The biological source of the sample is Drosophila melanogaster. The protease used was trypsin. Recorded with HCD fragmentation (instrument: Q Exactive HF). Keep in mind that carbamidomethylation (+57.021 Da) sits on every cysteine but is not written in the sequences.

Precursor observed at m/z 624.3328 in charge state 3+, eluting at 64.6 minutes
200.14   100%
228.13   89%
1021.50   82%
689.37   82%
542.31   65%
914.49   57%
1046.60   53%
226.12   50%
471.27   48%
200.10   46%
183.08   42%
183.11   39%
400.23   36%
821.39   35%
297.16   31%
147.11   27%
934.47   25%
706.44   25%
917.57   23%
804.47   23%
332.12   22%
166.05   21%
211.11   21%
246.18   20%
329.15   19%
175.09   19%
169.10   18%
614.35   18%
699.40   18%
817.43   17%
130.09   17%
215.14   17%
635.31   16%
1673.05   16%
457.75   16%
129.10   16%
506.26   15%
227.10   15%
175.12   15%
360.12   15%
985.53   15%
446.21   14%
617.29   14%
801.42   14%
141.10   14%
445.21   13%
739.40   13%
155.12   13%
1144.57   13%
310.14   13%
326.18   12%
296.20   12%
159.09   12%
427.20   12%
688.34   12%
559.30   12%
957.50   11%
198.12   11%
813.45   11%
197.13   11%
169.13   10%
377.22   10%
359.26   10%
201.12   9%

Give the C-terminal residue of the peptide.
It is arginine (R).

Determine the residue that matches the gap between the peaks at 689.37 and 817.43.
Here the gap is 128.06, a match for glutamine (Q) with its residue mass of 128.06.

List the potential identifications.
1. LNLPETAFAPQFAAGPAR - confident, 99%

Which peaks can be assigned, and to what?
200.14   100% [a2]
228.13   89% [b2]
1021.50   82% [?]
689.37   82% [y7]
542.31   65% [y6]
914.49   57% [y9]
1046.60   53% [?]
226.12   50% [int AGP]
471.27   48% [y5]
200.10   46% [int AAG]
183.08   42% [?]
183.11   39% [?]
400.23   36% [y4]
821.39   35% [?]
297.16   31% [int APQ]
147.11   27% [?]
934.47   25% [?]
706.44   25% [?]
917.57   23% [?]
804.47   23% [?]
332.12   22% [?]
166.05   21% [?]
211.11   21% [b2-17]
246.18   20% [?]
329.15   19% [?]
175.09   19% [?]
169.10   18% [?]
614.35   18% [?]
699.40   18% [?]
817.43   17% [y8]
130.09   17% [?]
215.14   17% [?]
635.31   16% [?]
1673.05   16% [?]
457.75   16% [y9^2]
129.10   16% [?]
506.26   15% [?]
227.10   15% [?]
175.12   15% [y1]
360.12   15% [?]
985.53   15% [y10]
446.21   14% [?]
617.29   14% [int PETAFA]
801.42   14% [?]
141.10   14% [?]
445.21   13% [?]
739.40   13% [b7]
155.12   13% [?]
1144.57   13% [?]
310.14   13% [?]
326.18   12% [y3-17]
296.20   12% [?]
159.09   12% [?]
427.20   12% [?]
688.34   12% [?]
559.30   12% [?]
957.50   11% [b9]
198.12   11% [?]
813.45   11% [?]
197.13   11% [?]
169.13   10% [?]
377.22   10% [?]
359.26   10% [?]
201.12   9% [?]

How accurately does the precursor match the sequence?
A theoretical m/z of 624.3319 puts the error at +1.5 ppm.